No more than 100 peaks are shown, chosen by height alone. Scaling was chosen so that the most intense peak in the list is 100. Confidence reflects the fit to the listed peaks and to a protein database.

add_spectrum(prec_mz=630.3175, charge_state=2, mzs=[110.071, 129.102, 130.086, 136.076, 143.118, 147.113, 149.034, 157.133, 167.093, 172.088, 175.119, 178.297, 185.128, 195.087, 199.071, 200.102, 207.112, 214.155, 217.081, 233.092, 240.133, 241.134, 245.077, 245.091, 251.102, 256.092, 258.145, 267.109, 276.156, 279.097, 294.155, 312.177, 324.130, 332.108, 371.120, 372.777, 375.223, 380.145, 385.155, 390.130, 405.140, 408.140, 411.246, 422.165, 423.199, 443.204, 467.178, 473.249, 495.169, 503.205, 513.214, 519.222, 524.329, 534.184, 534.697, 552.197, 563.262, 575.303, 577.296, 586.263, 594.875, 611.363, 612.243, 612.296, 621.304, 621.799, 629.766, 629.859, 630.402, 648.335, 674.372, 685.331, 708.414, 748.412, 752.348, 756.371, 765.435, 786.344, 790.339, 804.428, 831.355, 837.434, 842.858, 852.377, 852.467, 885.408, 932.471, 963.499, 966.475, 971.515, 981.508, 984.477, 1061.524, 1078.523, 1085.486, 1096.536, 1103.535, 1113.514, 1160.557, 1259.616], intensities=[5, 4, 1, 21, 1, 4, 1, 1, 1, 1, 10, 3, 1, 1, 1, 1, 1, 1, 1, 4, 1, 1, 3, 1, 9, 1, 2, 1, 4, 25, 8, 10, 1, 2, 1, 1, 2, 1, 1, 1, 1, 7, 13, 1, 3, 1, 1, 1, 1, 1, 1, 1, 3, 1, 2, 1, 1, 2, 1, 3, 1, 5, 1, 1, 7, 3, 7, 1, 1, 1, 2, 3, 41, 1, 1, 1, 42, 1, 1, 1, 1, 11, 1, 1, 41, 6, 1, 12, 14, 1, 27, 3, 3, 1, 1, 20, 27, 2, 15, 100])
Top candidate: VGHEYVAEVEK
How sure: near certain
Mods: none
Molecular formula: C56H86N14O19
Theoretical neutral mass: 1258.6194 Da
Precursor mass error: +0.9 ppm
Source protein: Hematopoietic lineage cell-specific protein (HCLS1, P14317)
Protein positions: 99-109
Species: Homo sapiens
Specificity: one end was not made by the enzyme
Residues whose order the peaks leave open: none
Annotation:
* 110.071 = imm. H
* 129.102 = a2
* 130.086 = y1-NH3
* 136.076 = imm. Y
* 147.113 = y1
* 258.145 = y2-H2O
* 276.156 = y2
* 294.155 = b3
* 324.130 = internal GHE
* 375.223 = y3
* 423.199 = b4
* 443.204 = b8 2+
* 575.303 = y5
* 586.263 = b5
* 674.372 = y6
* 685.331 = b6
* 756.371 = b7
* 837.434 = y7
* 885.408 = b8
* 966.475 = y8
* 984.477 = b9
* 1103.535 = y9
* 1113.514 = b10
* 1160.557 = y10

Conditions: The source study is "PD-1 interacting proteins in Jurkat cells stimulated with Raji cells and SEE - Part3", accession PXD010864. Taxon: Homo sapiens. Affinity purification-mass spectrometry of Twin-Strep-tagged PD-1 expressed in Jurkat T cells to define the PD-1 interactome after contact with Raji B cells, with or without PD-L1 and the superantigen SEE. Cells were lysed before or 2 and 5 min after contact, with untagged PD-1 Jurkat cells as specificity controls, in three biological replicates. The runs here are peak lists from data-dependent runs used for spectral library building. Experimental condition: strain: Jurkat T cells with Raji B cells; material: cell lysate; extract: Strep-Tactin affinity purification of PD-1 complexes. Protein cleavage by trypsin. Note that the instrument was Orbitrap Fusion Lumos. Multiply charged fragments may be listed at their singly charged m/z, since the data were charge-deconvoluted.